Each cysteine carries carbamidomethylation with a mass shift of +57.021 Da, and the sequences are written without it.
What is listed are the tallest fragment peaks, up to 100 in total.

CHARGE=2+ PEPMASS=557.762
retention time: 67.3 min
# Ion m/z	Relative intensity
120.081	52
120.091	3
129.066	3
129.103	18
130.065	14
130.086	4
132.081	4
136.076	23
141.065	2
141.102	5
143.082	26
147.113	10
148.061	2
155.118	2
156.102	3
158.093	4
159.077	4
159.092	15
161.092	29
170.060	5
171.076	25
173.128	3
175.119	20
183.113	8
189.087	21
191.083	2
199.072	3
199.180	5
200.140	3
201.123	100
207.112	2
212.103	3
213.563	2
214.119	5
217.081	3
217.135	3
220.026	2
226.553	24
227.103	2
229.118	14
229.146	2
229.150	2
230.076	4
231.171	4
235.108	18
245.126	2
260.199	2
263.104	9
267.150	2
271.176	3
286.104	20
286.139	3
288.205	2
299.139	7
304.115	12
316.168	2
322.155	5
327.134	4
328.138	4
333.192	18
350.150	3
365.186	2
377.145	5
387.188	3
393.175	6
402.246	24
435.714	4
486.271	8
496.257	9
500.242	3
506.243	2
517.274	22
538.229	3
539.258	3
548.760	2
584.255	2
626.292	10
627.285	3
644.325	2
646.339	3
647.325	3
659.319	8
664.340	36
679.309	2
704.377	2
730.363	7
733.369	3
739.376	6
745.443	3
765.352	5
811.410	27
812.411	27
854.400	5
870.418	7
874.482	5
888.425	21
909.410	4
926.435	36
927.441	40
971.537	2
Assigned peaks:
mz,ion
175.12,y1 +R
288.21,y2 +I
402.25,y3 +N
517.27,y4 +D
664.34,y5 +F
811.41,y6 +F
926.44,y7 +D
189.09,b2 +ST
304.12,b3 +D
158.09,y1-NH3
271.18,y2-NH3
500.24,y4-NH3
909.41,y7-NH3
171.08,b2-H2O
286.10,b3-H2O
161.09,a2
548.76,p-H2O++
377.15,internal FDN
120.08,imm F
812.41,y6 iso1
927.44,y7 iso1
Candidates: {"STDFFDNIR": "99%"}
Modified residues: none | Formula: C49H71N13O17 | Calculated mass: 1113.5091 Da | Explained intensity: 42% | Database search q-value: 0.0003 | Protein: Isoleucine--tRNA ligase (ileS, A0ABX5QSI5) | Position in protein: 619-627 | Cleavage: one end was not made by the enzyme

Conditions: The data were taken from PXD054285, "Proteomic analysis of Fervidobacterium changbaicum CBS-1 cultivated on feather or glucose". Source organism: Fervidobacterium changbaicum. Sample details: strain: CBS-1; genome: CP026721. Cleaved with trypsin. The mass spectrometer was Orbitrap Exploris 480.